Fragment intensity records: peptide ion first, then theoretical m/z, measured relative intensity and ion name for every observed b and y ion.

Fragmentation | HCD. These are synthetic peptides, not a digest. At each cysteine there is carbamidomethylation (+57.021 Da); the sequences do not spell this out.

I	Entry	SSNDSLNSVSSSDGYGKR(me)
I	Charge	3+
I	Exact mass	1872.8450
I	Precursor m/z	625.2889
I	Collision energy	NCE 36
175.071		2600 (b2)
189.135		2400 (y1)
297.672		800 (y5++)
355.185		400 (y6++)
374.251		1300 (y3)
398.701		1100 (y7++)
404.141		900 (b4)
442.217		700 (y8++)
485.733		1600 (y9++)
535.267		900 (y10++)
537.314		300 (y4)
578.783		800 (y11++)
594.336		6499 (y5)
635.805		1000 (y12++)
692.347		800 (y13++)
709.363		3101 (y6)
793.376		300 (y15++)
796.395		3101 (y7)
883.427		3899 (y8)
970.459		10000 (y9)
1069.527		1700 (y10)
1156.559		1400 (y11)
1270.602		1000 (y12)
//

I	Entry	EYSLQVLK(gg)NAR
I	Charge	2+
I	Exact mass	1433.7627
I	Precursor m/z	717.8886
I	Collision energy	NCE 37
175.119		2000 (y1)
246.156		800 (y2)
293.113		1700 (b2)
358.214		100 (y5++)
360.199		2200 (y3)
380.145		1300 (b3)
493.229		100 (b4)
602.337		4399 (y4)
621.288		200 (b5)
715.421		8799 (y5)
814.489		9502 (y6)
942.548		10000 (y7)
1055.632		2700 (y8)
1142.664		4800 (y9)
//

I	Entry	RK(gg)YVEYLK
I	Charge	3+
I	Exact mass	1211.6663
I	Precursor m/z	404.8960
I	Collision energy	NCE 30
147.113		6099 (y1)
200.127		300 (b2++)
260.197		4299 (y2)
281.658		600 (b3++)
326.189		300 (y5++)
331.193		300 (b4++)
399.246		700 (b2)
423.260		4800 (y3)
552.303		10000 (y4)
562.310		2300 (b3)
651.371		3101 (y5)
661.378		900 (b4)
790.421		1000 (b5)
814.435		400 (y6)
//

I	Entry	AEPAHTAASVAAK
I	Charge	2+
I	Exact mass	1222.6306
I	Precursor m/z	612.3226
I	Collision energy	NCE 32
147.113		1200 (y1)
201.087		1000 (b2)
218.150		1100 (y2)
289.187		800 (y3)
298.140		400 (b3)
369.177		300 (b4)
388.255		200 (y4)
428.238		3701 (y9++)
463.756		700 (y10++)
468.233		200 (b10++)
475.287		300 (y5)
506.236		500 (b5)
512.283		10000 (y11++)
546.325		500 (y6)
576.804		200 (y12++)
607.283		200 (b6)
617.362		1400 (y7)
678.321		100 (b7)
718.409		2600 (y8)
749.358		300 (b8)
836.390		300 (b9)
855.468		1500 (y9)
926.505		600 (y10)
935.458		200 (b10)
1006.495		400 (b11)
1023.558		1500 (y11)
1077.532		200 (b12)
//

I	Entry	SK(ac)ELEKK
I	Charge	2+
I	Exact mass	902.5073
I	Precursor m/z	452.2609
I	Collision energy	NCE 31
147.113		5698 (y1)
258.145		9902 (b2)
275.208		5200 (y2)
387.187		4900 (b3)
404.250		2000 (y3)
408.745		3101 (y6++)
500.271		1700 (b4)
517.334		3201 (y4)
646.377		10000 (y5)
816.483		900 (y6)
//

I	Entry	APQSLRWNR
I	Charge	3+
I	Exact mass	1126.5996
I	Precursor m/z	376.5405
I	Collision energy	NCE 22
169.097		833 (b2)
416.233		2776 (y6++)
480.262		10000 (y7++)
528.789		9166 (y8++)
//

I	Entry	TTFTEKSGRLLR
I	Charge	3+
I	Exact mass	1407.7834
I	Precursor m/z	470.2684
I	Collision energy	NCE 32
175.119		2100 (y1)
203.103		1200 (b2)
351.224		300 (y6++)
401.287		200 (y3)
415.272		1801 (y7++)
479.793		1500 (y8++)
530.317		5698 (y9++)
603.851		10000 (y10++)
654.375		1801 (y11++)
//

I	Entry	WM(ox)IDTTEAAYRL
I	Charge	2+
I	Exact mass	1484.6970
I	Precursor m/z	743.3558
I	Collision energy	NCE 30
132.102		200 (y1)
288.203		900 (y2)
334.122		6699 (b2)
447.206		800 (b3)
451.266		1200 (y3)
522.303		1801 (y4)
562.233		400 (b4)
593.341		2900 (y5)
650.316		300 (y11++)
663.281		100 (b5)
722.383		2300 (y6)
823.431		3101 (y7)
924.479		4099 (y8)
1039.505		7100 (y9)
1152.589		10000 (y10)
1299.625		1100 (y11)
1354.610		100 (b11)
//